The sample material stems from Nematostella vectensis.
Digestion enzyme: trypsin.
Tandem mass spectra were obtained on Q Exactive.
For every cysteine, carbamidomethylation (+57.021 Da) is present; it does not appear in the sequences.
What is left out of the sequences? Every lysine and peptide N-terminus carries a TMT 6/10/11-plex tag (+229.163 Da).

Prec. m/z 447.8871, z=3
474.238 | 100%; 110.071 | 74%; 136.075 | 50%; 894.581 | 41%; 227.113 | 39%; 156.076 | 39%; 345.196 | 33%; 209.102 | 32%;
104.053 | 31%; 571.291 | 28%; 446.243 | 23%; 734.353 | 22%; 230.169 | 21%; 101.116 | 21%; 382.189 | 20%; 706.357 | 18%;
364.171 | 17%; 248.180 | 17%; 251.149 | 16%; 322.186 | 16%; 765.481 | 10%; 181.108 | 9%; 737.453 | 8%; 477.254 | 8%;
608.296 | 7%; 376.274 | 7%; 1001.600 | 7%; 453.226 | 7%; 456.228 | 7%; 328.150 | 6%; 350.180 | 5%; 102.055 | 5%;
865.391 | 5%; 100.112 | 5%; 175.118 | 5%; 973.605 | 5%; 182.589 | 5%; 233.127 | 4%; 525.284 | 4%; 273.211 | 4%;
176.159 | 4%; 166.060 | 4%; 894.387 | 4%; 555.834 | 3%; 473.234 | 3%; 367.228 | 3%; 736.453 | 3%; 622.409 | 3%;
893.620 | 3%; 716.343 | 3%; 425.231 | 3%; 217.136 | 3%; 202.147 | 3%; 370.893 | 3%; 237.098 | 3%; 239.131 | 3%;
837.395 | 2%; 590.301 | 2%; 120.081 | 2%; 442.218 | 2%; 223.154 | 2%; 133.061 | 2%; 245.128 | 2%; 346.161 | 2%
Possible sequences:
#1 DEPYMLHAH (0.99)
Molecular formula: C57[13C]4H89N14[15N]O17S
Error: +0.6 ppm
Explained intensity: 75%
Backbone bonds with an ion: 8 of 8
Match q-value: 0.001
Neutral mass: 1340.639 Da
Fragment annotation: 474.238 b2, 110.071 Imm-H, 136.075 Imm-Y, 227.113 y2, 156.076 y1, 345.196 b1, 209.102 y2-H2O, 104.053 Imm-M, 571.291 b3, 446.243 a2, 734.353 b4, 230.169 cleaved tag, 382.189 internal MLH, 706.357 a4, 364.171 y3, 251.149 internal LH, 322.186 internal LHA, 477.254 y4, 608.296 y5, 453.226 internal MLHA, 456.228 b2-H2O, 102.055 Imm-E, 865.391 b5, 182.589 y3^2, 716.343 b4-H2O, 239.131 y4^2, 837.395 a5, 223.154 internal LH-CO, 346.161 y3-H2O